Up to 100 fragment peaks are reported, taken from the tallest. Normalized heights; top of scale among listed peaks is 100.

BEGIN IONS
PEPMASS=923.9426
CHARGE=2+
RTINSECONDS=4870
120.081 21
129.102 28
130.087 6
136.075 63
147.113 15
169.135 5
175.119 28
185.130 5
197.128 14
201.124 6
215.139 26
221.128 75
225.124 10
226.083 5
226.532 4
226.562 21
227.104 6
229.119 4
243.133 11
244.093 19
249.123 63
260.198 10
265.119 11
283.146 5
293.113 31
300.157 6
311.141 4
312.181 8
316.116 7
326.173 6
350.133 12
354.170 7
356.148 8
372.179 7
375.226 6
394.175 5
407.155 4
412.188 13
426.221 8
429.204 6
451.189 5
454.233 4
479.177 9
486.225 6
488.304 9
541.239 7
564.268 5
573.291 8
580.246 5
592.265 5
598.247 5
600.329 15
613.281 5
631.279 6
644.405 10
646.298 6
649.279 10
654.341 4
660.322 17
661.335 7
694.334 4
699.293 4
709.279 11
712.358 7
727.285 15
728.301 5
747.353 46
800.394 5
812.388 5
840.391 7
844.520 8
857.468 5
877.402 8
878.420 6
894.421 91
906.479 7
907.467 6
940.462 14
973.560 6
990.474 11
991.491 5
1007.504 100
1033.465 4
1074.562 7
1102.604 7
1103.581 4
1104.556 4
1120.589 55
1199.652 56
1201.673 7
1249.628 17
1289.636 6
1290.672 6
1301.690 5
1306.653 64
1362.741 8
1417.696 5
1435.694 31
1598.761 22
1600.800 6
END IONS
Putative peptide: TFYEGEIIFSSFNHR (near certain, 99%)
PTMs: none
Elemental formula: C86H119N21O25
Calculated monoisotopic mass: 1845.8686 Da
Precursor error: +1.1 ppm
Bonds covered: 13 of 14
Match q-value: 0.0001
Source protein: Glycerophosphoryl diester phosphodiesterase (Ferpe_0894, H9UBW3)
Location: 115-129
Observed mass: 1845.871 Da
Interpreted peaks:
y1: 175.119
y2: 312.181
y3: 426.221
y4: 573.291
y5: 660.322
y6: 747.353
y7: 894.421
y8: 1007.504
y9: 1120.589
y10: 1249.628
y11: 1306.653
y12: 1435.694
y13: 1598.761
b2: 249.123
b3: 412.188
b5: 598.247
y7-NH3: 877.402
y8-NH3: 990.474
y11-NH3: 1289.636
y12-H2O: 1417.696
b3-H2O: 394.175
b5-H2O: 580.246
b6-H2O: 709.279
a2: 221.128
int. EI-CO: 215.139
int. EI-H2O: 225.124
int. EI: 243.133
int. YE-CO: 265.119
int. FY-CO: 283.146
int. YE: 293.113
int. GEI: 300.157
int. FY: 311.141
int. EGE: 316.116
int. YEG: 350.133
int. YEGE: 479.177
imm F: 120.081
imm Y: 136.075

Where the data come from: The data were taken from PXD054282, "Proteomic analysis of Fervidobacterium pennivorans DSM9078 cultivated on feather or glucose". In terms of species, the sample is from Fervidobacterium pennivorans DSM 9078. Digested with trypsin. What were the spectra measured on? Orbitrap Exploris 480.